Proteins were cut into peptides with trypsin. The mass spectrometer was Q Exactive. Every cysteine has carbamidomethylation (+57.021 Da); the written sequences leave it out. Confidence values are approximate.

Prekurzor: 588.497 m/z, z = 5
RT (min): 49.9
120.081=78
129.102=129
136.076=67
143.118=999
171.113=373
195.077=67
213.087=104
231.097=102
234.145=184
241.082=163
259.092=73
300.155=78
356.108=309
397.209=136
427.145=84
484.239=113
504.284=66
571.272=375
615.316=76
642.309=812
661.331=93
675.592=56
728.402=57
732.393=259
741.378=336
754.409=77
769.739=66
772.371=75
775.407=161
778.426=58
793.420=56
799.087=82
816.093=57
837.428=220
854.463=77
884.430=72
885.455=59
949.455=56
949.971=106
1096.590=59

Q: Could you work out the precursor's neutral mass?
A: (m/z − 1.00728) × 5 = 2937.449 Da.

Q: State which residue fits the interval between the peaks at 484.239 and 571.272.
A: The distance between the peaks is 87.033, which fits the residue mass of serine (S), 87.032.

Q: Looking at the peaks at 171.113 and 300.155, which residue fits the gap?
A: The distance between the peaks is 129.042, which fits the residue mass of glutamate (E), 129.043.

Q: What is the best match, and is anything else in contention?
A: GLEEDAEGLRAFAAM(ox)HKELIVASSYSK (99%)

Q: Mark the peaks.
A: 120.081 imm F | 129.102 y1-18 | 136.076 imm Y | 143.118 a2 | 171.113 b2 | 231.097 EE-28 internal | 234.145 y2 | 241.082 EE-18 internal | 259.092 EE internal | 300.155 b3 | 397.209 y3 | 484.239 y4 | 571.272 y5 | 642.309 y6 | 732.393 y20(3+) | 741.378 y7 | 775.407 y21(3+) | 799.087 y22(3+) | 837.428 y23(3+) | 854.463 y8 | 1096.590 y10

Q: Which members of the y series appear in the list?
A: y2, y3, y4, y5, y6, y7, y8, y10, y20, y21, y22 and y23.

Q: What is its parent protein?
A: Aspartate aminotransferase (aspC, P00509), residues 220 to 246.

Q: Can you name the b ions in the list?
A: b2 and b3.